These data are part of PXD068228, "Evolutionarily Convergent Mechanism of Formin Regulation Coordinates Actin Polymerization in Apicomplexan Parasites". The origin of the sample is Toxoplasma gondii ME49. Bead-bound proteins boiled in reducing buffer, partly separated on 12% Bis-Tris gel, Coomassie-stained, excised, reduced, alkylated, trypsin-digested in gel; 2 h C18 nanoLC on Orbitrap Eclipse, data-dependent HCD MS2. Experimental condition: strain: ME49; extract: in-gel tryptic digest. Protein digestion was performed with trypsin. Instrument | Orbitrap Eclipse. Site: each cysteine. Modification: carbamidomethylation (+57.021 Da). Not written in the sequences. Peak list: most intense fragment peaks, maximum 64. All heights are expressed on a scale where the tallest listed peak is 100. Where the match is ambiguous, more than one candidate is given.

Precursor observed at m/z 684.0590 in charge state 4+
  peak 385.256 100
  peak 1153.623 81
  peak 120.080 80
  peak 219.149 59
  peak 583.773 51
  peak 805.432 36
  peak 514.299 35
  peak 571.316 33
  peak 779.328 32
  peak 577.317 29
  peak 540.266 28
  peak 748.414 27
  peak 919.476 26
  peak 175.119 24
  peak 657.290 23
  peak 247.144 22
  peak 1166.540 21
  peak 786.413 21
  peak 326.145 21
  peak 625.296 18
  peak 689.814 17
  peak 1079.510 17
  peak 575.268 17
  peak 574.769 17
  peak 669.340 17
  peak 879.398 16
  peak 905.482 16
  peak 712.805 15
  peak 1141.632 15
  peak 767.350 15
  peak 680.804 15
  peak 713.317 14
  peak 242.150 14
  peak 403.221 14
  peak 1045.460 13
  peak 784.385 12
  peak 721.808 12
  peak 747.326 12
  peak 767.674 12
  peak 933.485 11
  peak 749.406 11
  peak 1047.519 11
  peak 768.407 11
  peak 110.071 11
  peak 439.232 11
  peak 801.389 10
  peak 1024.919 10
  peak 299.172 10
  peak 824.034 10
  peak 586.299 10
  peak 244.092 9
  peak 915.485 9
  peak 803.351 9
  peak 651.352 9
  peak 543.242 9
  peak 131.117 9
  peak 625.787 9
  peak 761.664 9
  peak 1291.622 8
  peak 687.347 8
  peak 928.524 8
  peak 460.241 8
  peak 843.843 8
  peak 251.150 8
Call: VFSTHLTFNEDEM[Oxidation]SCNGPHEPIR (prob. 0.99)
Elemental formula: C116H173N33O40S2; Calculated monoisotopic mass: 2732.1959 Da; Explained intensity: 66%; From protein: Rhoptry neck protein RON5 (RON5, S8ERS3); Protein positions: 1499-1521; Neutral mass: 2732.207 Da
Marked peaks: [(110.071, "immonium H"), (120.080, "immonium F"), (175.119, "y1"), (219.149, "a2"), (244.092, "int(NE)"), (247.144, "b2"), (251.150, "int(HL)"), (326.145, "int(STH)"), (385.256, "y3"), (403.221, "y7^2+"), (439.232, "int(STHL)"), (460.241, "y8^2+"), (514.299, "y4"), (540.266, "y9^2+"), (574.769, "y10-H2O^2+"), (575.268, "y10-NH3^2+"), (583.773, "y10^2+"), (651.352, "y5"), (657.290, "y11^2+"), (689.814, "y12-CH4SO^2+"), (712.805, "y12-H2O^2+"), (721.808, "y12^2+"), (747.326, "y13-CH4SO^2+"), (748.414, "y6"), (768.407, "b7-H2O"), (779.328, "y13^2+"), (786.413, "b7"), (805.432, "y7"), (843.843, "y14^2+"), (915.485, "b8-H2O"), (919.476, "y8"), (933.485, "b8"), (1024.919, "y17^2+"), (1047.519, "b9"), (1079.510, "y9"), (1166.540, "y10")]